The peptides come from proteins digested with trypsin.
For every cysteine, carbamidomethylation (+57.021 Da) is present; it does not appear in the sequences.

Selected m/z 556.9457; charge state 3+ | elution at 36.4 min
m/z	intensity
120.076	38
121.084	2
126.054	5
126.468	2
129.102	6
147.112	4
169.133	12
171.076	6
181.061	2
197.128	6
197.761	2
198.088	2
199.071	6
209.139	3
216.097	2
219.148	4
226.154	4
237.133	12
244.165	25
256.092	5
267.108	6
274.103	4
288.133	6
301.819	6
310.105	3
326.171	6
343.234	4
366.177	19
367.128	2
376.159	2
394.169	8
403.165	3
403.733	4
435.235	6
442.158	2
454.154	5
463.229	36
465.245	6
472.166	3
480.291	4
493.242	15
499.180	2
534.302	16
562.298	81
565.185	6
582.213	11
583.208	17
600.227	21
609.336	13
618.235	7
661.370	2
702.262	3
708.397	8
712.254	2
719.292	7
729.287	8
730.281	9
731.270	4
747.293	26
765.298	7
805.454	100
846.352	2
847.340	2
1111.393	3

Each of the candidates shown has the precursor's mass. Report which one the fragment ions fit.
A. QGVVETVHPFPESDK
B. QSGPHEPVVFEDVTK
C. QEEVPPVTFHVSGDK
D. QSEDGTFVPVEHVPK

The answer is D.

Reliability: 99%
Identified fragments:
- y1-H2O, 129.102
- y1, 147.112
- b2-H2O, 198.088
- b2-NH3, 199.071
- b2, 216.097
- y2-H2O, 226.154
- y2, 244.165
- internal DGT-H2O, 256.092
- internal DGT, 274.103
- internal PVE, 326.171
- y3, 343.234
- internal VEH, 366.177
- b4-H2O, 442.158
- internal PVEH, 463.229
- internal VEHV, 465.245
- y4, 480.291
- b5-H2O, 499.180
- internal PVEHV, 562.298
- b6-H2O, 600.227
- y5, 609.336
- b6, 618.235
- y6, 708.397
- b7-H2O, 747.293
- b7, 765.298
- y7, 805.454
- b8-H2O, 846.352
- b8-NH3, 847.340